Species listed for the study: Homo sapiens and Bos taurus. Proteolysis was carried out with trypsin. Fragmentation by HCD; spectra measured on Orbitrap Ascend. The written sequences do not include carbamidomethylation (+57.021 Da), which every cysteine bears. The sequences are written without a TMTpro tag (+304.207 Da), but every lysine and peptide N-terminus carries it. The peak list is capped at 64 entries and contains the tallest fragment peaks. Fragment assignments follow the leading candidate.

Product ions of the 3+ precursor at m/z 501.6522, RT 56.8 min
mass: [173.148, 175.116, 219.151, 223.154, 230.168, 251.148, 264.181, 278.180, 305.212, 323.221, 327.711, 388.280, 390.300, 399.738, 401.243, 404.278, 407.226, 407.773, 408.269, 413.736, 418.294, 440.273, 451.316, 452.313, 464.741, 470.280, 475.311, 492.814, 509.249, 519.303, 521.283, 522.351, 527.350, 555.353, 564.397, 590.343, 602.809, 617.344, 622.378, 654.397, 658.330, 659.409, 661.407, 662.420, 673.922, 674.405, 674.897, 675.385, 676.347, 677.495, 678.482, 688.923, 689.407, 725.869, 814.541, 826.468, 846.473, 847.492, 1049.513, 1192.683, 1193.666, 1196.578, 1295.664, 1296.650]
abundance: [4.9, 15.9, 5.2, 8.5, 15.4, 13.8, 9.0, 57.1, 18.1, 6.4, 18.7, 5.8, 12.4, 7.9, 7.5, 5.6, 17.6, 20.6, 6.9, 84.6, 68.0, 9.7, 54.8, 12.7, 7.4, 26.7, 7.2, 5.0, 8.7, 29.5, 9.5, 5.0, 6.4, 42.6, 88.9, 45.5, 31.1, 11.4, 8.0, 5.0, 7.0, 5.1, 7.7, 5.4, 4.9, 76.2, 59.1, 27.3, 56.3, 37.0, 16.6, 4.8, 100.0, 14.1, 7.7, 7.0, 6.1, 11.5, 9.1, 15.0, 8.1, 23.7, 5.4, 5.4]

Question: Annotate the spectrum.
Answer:
mz,ion
451.316,y1
564.397,y2
814.541,y4
407.773,y4²⁺
404.278,b1
519.303,b2
590.343,b3
689.407,b4
826.468,b5
413.736,b5²⁺
470.280,b6²⁺
305.212,cleaved tag

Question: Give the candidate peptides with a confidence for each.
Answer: {"VDAVHLLK": 0.99}

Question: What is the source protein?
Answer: RNA-binding protein 12 (RBM12, Q9NTZ6, Homo sapiens), residues 329 to 336; number of other genes with the same peptide: 1.